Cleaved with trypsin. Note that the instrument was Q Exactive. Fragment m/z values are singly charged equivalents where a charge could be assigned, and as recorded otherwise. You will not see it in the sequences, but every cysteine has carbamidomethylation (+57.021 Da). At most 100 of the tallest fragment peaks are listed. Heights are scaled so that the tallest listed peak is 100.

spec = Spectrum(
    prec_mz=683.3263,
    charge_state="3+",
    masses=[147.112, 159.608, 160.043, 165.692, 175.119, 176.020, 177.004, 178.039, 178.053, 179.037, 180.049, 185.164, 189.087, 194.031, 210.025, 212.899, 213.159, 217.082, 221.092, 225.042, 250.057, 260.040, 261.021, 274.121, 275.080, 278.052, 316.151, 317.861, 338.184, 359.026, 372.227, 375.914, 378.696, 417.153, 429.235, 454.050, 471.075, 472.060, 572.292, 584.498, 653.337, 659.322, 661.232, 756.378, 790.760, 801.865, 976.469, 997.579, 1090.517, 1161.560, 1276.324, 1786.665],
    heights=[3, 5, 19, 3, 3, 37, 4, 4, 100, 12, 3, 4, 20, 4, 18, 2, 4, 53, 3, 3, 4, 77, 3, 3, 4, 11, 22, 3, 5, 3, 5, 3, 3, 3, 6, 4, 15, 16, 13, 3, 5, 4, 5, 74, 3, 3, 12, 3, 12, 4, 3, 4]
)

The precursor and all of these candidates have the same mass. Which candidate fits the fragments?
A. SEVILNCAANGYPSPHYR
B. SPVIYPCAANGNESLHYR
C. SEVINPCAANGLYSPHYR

A.

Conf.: 99%
Fragment ions: 175.119: y1; 189.087: a2; 217.082: b2; 316.151: b3; 338.184: y2; 378.696: y6++; 417.153: internal NCAA; 429.235: b4; 572.292: y4; 659.322: y5; 756.378: y6; 801.865: y14-NH3++; 976.469: y8; 1090.517: y9; 1161.560: y10